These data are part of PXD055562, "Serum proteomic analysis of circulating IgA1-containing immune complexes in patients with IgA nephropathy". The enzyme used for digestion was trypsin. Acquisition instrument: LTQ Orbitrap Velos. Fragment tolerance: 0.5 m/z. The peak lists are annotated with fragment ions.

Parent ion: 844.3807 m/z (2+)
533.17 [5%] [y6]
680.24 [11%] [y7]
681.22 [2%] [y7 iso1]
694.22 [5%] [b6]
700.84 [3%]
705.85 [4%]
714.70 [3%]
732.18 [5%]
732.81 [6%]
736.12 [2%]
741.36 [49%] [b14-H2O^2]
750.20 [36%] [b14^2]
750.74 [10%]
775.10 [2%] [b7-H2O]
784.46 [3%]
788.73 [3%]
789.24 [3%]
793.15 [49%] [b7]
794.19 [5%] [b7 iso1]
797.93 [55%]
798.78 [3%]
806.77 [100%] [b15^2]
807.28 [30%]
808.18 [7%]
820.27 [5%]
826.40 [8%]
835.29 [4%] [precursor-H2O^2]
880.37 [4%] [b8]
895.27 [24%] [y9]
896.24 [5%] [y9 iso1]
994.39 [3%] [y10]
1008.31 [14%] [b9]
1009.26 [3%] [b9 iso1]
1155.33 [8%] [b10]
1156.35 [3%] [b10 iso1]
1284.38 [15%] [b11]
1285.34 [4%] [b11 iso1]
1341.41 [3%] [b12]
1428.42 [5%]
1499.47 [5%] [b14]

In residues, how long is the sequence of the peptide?
16 amino acid residues.

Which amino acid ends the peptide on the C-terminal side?
Glycine (G).

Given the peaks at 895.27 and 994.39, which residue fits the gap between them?
The step is 99.12; valine (V) has residue mass 99.07 and matches it.

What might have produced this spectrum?
DSGRDYVSQFEGSALG (high)

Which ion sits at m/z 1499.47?
m/z 1499.47 is labelled b14, which refers to the first 14 residues (DSGRDYVSQFEGSA), charge 1+.

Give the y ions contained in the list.
y6, y7, y9 and y10.

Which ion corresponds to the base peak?
The peak at m/z 806.77 is assigned to b15^2, which represents the first 15 residues (DSGRDYVSQFEGSAL), charge 2+.

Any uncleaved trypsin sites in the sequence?
Cleavage was missed after R4, for a total of 1.